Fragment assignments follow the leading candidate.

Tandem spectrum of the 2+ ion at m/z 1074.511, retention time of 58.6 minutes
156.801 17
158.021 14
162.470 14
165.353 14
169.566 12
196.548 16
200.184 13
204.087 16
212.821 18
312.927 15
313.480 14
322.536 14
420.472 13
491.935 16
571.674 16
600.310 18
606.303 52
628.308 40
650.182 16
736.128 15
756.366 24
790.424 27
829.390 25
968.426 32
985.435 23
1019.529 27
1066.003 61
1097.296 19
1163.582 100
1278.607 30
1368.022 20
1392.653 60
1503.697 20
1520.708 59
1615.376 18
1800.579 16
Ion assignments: y5 (606.303), y7 +AL (790.424), y9 +TQ (1019.529), y11 +GS (1163.582), y12 +D (1278.607), y13 +N (1392.653), y14 +Q (1520.708), y15 2+ +H (829.390), y17 2+ +YD (968.426), b5 (628.308), b6 +Q (756.366), b8 +ND (985.435), a5 (600.310), parent-NH3 2+ (1066.003)
Interpretation: LVYDHQNDGSTQALGTC[Carbamidomethyl]LR
Posterior probability: 99%
Alternative assignments: nothing close
PTMs: carbamidomethylation on C17; Formula: C89H142N28O32S; Matched intensity: 63%; Bond coverage: 9 of 18; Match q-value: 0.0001; Protein: Lectin, mannose-binding, 1 (LMAN1, A0A671VGK8); Residues: 194-212; Taxon: Sparus aurata

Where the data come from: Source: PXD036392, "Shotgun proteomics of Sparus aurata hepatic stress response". The sample was sourced from Sparus aurata. The sample: material: liver; trial: net handling; time: 45 days. Proteolytic enzyme: trypsin. Data were collected on Q Exactive.